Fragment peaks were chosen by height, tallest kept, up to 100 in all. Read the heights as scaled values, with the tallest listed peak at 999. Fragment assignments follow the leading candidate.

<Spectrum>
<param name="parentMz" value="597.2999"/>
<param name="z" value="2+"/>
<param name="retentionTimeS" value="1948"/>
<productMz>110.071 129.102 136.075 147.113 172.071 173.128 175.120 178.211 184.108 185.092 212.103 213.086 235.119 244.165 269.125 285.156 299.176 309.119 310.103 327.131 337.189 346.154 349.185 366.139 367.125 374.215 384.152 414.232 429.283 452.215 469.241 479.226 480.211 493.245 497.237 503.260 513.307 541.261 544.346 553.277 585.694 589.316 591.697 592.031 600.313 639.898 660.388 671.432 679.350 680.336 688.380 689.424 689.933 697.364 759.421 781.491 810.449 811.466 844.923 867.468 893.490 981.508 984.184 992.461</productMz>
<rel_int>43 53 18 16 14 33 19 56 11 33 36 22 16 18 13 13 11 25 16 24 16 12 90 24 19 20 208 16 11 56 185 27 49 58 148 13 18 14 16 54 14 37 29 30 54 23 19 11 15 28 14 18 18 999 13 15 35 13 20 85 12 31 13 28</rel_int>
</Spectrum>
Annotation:
172.071 → int(NG)
175.120 → y1
184.108 → int(PN-CO)
185.092 → a2
212.103 → int(PN)
213.086 → b2
269.125 → int(PNG)
285.156 → int(NGL)
309.119 → b3-H2O
310.103 → b3-NH3
327.131 → b3
349.185 → y6^2
366.139 → b4-H2O
367.125 → b4-NH3
374.215 → y3
384.152 → b4
469.241 → a5
479.226 → b5-H2O
480.211 → b5-NH3
497.237 → b5
503.260 → y4
600.313 → y5
679.350 → y6-H2O
680.336 → y6-NH3
697.364 → y6
810.449 → y7
867.468 → y8
981.508 → y9
Leading candidate: DPNGLPPEAQR
Est. probability: 0.99
Modifications: none; Molecular formula: C50H80N16O18; Calculated mass: 1192.5836 Da; Share of listed intensity explained: 72%; Bond coverage: 8 of 10; Precursor neutral mass: 1192.585 Da; Stretches of unproven order: D1-P2, A9-Q10

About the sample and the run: Source organism: Macaca mulatta. Sample details: material: depleted plasma; health: cortical injury of primary motor cortex; time: 14 days after injury (before second infusion). Cleavage enzyme: trypsin. Instrument: Orbitrap Fusion Lumos; fragmentation: HCD.